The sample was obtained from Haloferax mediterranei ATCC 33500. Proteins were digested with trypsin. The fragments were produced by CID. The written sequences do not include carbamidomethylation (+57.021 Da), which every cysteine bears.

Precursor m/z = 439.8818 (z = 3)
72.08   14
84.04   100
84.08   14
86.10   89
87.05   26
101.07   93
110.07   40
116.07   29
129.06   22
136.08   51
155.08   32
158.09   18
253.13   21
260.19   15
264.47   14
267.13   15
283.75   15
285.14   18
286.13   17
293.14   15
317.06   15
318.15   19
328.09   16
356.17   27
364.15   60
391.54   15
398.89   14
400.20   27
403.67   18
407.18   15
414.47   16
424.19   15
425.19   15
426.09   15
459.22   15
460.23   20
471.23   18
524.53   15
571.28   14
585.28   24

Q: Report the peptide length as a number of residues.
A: Residue count: 11.

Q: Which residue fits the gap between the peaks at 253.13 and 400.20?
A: With a residue mass of 147.07, phenylalanine (F) matches the gap of 147.07.

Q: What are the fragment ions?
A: 84.04 E-H2O immonium; 86.10 L/I immonium; 101.07 Q immonium; 110.07 H immonium; 116.07 y1; 136.08 Y immonium; 253.13 y2; 293.14 y5²⁺; 356.17 int. AFH; 364.15 b3; 400.20 y3; 459.22 b4-H2O; 471.23 y4; 585.28 y5

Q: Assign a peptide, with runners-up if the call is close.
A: EAYLQQNAFHP - almost certain

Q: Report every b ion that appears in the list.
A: b3.

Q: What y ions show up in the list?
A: y1, y2, y3, y4 and y5.